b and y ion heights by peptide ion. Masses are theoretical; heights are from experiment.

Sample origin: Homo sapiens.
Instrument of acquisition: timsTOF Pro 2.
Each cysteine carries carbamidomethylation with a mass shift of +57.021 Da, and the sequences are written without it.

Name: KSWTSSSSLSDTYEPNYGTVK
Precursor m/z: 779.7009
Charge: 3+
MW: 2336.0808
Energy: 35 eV
1559.686, 21 "b14"
1286.590, 35 "y11"
1267.580, 50 "b12"
1171.563, 35 "y10"
1166.532, 26 "b11"
1070.515, 21 "y9"
1051.505, 5 "b10"
964.473, 63 "b9"
907.452, 89 "y8"
851.389, 46 "b8"
780.347, 77 "b14 2+"
778.409, 75 "y7"
715.825, 91 "b13 2+"
681.357, 55 "y6"
634.294, 75 "b12 2+"
590.293, 62 "b5"
586.285, 64 "y10 2+"
567.314, 68 "y5"
503.261, 45 "b4"
454.230, 100 "y8 2+"
404.250, 49 "y4"
402.214, 20 "b3"
389.708, 100 "y7 2+"
347.229, 24 "y3"
$$$$

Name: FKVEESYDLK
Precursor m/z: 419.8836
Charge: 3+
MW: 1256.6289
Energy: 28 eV
883.404, 34 "y7"
754.362, 43 "y6"
720.356, 62 "b6"
633.324, 57 "b5"
625.319, 51 "y5"
538.287, 66 "y4"
504.282, 64 "b4"
375.239, 100 "b3"
375.224, 50 "y3"
276.171, 61 "b2"
260.197, 88 "y2"
$$$$

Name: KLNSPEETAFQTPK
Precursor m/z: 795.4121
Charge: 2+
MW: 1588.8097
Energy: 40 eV
1461.722, 30 "y13"
1348.638, 47 "y12"
1346.659, 32 "b12"
1245.611, 46 "b11"
1147.563, 27 "y10"
1117.552, 41 "b10"
970.484, 100 "b9"
921.468, 28 "y8"
899.447, 34 "b8"
691.377, 51 "y6"
620.340, 14 "y5"
540.314, 49 "b5"
473.272, 34 "y4"
443.261, 41 "b4"
356.229, 86 "b3"
244.166, 64 "y2"
$$$$

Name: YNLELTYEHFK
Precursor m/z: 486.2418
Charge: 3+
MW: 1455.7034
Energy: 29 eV
1066.520, 31 "y8"
937.478, 47 "y7"
824.394, 72 "y6"
723.346, 85 "y5"
590.306, 87 "y9 2+"
560.283, 61 "y4"
533.764, 100 "y8 2+"
520.240, 51 "b4"
469.243, 77 "y7 2+"
431.240, 48 "y3"
391.198, 64 "b3"
294.181, 62 "y2"
278.114, 89 "b2"
$$$$

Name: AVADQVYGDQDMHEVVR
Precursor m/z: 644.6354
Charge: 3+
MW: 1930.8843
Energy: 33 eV
1185.532, 13 "y10"
1128.510, 21 "y9"
1013.483, 20 "y8"
885.425, 20 "y7"
881.397, 36 "y15 2+"
845.878, 22 "y14 2+"
788.365, 29 "y13 2+"
780.325, 39 "b14 2+"
770.398, 21 "y6"
724.335, 100 "y12 2+"
674.801, 66 "y11 2+"
639.357, 56 "y5"
593.269, 100 "y10 2+"
584.304, 59 "b6"
564.759, 34 "y9 2+"
502.298, 20 "y4"
485.235, 18 "b5"
373.256, 33 "y3"
357.177, 39 "b4"
274.187, 28 "y2"
$$$$

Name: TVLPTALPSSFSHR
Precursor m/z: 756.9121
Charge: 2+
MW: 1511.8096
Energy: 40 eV
1201.646, 30 "b12"
1199.617, 24 "y11"
1102.564, 31 "y10"
1001.516, 22 "y9"
930.479, 50 "y8"
817.395, 100 "y7"
720.342, 35 "y6"
696.429, 49 "b7"
633.310, 38 "y5"
583.345, 23 "b6"
546.278, 57 "y4"
411.260, 36 "b4"
399.210, 35 "y3"
314.207, 63 "b3"
201.123, 27 "b2"
$$$$

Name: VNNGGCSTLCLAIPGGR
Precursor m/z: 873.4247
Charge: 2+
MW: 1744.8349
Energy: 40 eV
1057.582, 100 "y10"
956.535, 51 "y9"
903.399, 51 "b9"
843.451, 51 "y8"
790.315, 82 "b8"
689.267, 78 "b7"
$$$$

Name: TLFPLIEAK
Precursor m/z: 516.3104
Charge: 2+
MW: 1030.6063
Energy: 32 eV
930.566, 7 "y8"
817.482, 33 "y7"
670.413, 100 "y6"
573.361, 20 "y5"
572.344, 8 "b5"
460.277, 11 "y4"
459.260, 7 "b4"
362.207, 18 "b3"
347.193, 10 "y3"
218.150, 10 "y2"
215.139, 10 "b2"
$$$$